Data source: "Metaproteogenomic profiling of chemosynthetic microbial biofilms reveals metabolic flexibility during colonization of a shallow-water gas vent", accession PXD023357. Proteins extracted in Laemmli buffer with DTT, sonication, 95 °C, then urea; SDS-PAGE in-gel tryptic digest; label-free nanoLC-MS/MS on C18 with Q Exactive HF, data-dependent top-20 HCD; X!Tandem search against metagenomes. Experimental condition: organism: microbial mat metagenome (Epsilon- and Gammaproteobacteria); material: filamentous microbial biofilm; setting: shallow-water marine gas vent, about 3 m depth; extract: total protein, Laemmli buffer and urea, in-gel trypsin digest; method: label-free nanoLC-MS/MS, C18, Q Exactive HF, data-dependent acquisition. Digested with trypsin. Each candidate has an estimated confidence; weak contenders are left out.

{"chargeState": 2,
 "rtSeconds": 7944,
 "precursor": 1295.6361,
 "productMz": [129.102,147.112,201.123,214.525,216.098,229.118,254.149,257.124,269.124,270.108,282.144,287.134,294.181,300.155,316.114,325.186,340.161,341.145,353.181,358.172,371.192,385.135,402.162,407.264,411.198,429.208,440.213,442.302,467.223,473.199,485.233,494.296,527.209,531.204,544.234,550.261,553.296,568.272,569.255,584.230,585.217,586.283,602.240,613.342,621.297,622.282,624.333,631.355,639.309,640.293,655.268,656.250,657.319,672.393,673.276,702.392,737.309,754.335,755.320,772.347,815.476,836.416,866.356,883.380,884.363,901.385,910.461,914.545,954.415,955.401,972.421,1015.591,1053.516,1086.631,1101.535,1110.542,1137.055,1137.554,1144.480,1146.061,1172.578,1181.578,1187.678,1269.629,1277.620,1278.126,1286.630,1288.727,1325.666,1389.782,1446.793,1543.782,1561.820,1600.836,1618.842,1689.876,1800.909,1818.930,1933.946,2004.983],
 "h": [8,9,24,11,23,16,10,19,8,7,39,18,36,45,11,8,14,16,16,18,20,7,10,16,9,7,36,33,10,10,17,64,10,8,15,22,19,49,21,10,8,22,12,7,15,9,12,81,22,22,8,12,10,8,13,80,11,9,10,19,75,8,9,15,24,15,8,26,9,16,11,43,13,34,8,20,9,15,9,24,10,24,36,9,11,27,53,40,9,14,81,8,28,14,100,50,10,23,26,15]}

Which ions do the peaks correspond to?
147.11 -> y1+ +K, 294.18 -> y2+ +F, 407.26 -> y3+ +I, 494.30 -> y4+ +S, 631.36 -> y5+ +H, 702.39 -> y6+ +A, 815.48 -> y7+ +L, 914.55 -> y8+ +V, 1015.59 -> y9+ +T, 1086.63 -> y10+ +A, 1187.68 -> y11+ +T, 1288.73 -> y12+ +T, 1389.78 -> y13+ +T, 1446.79 -> y14+ +G, 1561.82 -> y15+ +D, 1618.84 -> y16+ +G, 1689.88 -> y17+ +A, 1818.93 -> y18+ +E, 1933.95 -> y19+ +D, 2004.98 -> y20+ +A, 1053.52 -> y21++ +T, 1110.54 -> y22++ +N, 1146.06 -> y23++ +A, 1181.58 -> y24++ +A, 229.12 -> b2+ +EV, 300.16 -> b3+ +A, 371.19 -> b4+ +A, 485.23 -> b5+ +N, 586.28 -> b6+ +T, 657.32 -> b7+ +A, 772.35 -> b8+ +D, 901.39 -> b9+ +E, 972.42 -> b10+ +A, 1144.48 -> b12+ +GD, 129.10 -> y1-H2O+, 613.34 -> y5-H2O+, 1600.84 -> y16-H2O+, 1800.91 -> y18-H2O+, 1101.54 -> y22-H2O++, 1137.06 -> y23-H2O++, 1137.55 -> y23-NH3++, 1172.58 -> y24-H2O++, 282.14 -> b3-H2O+, 353.18 -> b4-H2O+, 467.22 -> b5-H2O+, 568.27 -> b6-H2O+, 569.26 -> b6-NH3+, 639.31 -> b7-H2O+, 640.29 -> b7-NH3+, 754.34 -> b8-H2O+, 755.32 -> b8-NH3+, 883.38 -> b9-H2O+, 884.36 -> b9-NH3+, 954.42 -> b10-H2O+, 955.40 -> b10-NH3+, 201.12 -> a2+, 1286.63 -> parent-H2O++, 216.10 -> internal NT, 257.12 -> internal AAN, 269.12 -> internal ANT-H2O, 287.13 -> internal ANT, 316.11 -> internal ADE, 358.17 -> internal AANT, 402.16 -> internal NTAD

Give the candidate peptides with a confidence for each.
EVAANTADEAGDGTTTATVLAHSIFK (99%)

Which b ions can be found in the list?
b2, b3, b4, b5, b6, b7, b8, b9, b10 and b12.

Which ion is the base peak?
m/z 1618.842 = y16+; the last 16 residues (GDGTTTATVLAHSIFK), charge 1+.

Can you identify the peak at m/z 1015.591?
m/z 1015.591 is identified as y9+, representing the last 9 residues (TVLAHSIFK), charge 1+.

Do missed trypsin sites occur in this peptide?
No site was missed.